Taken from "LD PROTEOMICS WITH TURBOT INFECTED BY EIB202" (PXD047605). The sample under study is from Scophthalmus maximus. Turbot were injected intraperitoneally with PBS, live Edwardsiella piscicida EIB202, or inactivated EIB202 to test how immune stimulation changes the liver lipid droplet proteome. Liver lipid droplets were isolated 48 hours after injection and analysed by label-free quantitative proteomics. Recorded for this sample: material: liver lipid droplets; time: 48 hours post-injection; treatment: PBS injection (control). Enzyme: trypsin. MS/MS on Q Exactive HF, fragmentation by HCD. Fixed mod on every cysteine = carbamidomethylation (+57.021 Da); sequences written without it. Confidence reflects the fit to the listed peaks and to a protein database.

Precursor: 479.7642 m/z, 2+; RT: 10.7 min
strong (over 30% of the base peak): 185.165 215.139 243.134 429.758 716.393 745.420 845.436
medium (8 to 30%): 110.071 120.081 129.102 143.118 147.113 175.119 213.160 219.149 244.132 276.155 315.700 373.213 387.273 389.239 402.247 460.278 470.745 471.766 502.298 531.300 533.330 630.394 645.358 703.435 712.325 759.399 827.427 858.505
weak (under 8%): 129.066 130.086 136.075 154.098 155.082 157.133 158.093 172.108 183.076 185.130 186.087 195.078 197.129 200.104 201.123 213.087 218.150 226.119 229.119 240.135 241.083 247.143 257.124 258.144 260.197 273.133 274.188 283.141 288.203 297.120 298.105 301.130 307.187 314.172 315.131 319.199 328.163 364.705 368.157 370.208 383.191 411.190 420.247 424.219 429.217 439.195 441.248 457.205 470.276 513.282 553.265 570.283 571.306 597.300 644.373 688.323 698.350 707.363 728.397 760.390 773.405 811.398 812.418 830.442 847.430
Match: LEANAALEK (firm)
Modified residues: none; Formula: C41H71N11O15; Calculated mass: 957.5131 Da; Backbone bonds with an ion: 7 of 8; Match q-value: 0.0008
Peak labels: 716.393 -> y7, 215.139 -> a2, 243.134 -> b2, 845.436 -> y8, 129.102 -> y1-H2O, 645.358 -> y6, 147.113 -> y1, 389.239 -> y3, 460.278 -> y4, 827.427 -> y8-H2O, 276.155 -> y2, 257.124 -> int(ANA), 130.086 -> y1-NH3, 328.163 -> int(ANAA), 258.144 -> y2-H2O, 570.283 -> b6, 314.172 -> b3, 553.265 -> b6-NH3, 370.208 -> int(NAAL), 411.190 -> b4-NH3, 812.418 -> b8
Probably mixed in: QADLEGAVR [z=2] - 175.119 -> y1, 200.104 -> b2, 274.188 -> y2, 315.131 -> b3, 402.247 -> y4, 644.373 -> y6, 759.399 -> y7, 830.442 -> y8